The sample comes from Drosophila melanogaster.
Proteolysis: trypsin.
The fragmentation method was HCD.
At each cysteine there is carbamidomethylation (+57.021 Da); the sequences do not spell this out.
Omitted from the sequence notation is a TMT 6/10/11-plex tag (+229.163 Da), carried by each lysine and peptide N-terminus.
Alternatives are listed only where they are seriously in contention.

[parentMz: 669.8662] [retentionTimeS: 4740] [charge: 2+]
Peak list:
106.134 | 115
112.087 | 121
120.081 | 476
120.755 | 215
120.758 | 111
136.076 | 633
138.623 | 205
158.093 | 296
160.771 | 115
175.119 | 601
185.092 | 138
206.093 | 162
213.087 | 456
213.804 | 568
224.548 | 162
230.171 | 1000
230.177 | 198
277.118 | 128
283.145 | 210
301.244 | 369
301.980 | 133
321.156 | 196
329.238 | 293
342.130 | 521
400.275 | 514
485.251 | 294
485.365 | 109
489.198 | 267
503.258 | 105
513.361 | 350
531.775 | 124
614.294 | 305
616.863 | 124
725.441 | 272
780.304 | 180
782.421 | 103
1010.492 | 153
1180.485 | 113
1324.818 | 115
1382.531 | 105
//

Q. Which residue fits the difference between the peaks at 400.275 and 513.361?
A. The residue matching the gap of 113.086 is leucine or isoleucine (L/I), residue mass 113.084.

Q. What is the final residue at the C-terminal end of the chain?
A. Residue: arginine (R).

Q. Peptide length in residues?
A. Residues: 9.

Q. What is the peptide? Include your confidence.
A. {"VALPDEFYR": "99%"}

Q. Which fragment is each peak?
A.
- tag ion, 230.171
- Y immonium, 136.076
- y_1, 175.119
- internal PDE, 342.130
- b_2, 400.275
- F immonium, 120.081
- internal PD, 213.087
- a_1, 301.244
- b_3, 513.361
- y_4, 614.294
- y_1-17, 158.093
- y_3, 485.251
- b_1, 329.238
- b_5, 725.441
- internal PDEF, 489.198
- y_2-17, 321.156
- y_8, 1010.492
- internal PD-28, 185.092
- internal EF, 277.118
- R-17 immonium, 112.087
- a_3, 485.365

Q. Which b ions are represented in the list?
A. b1, b2, b3 and b5.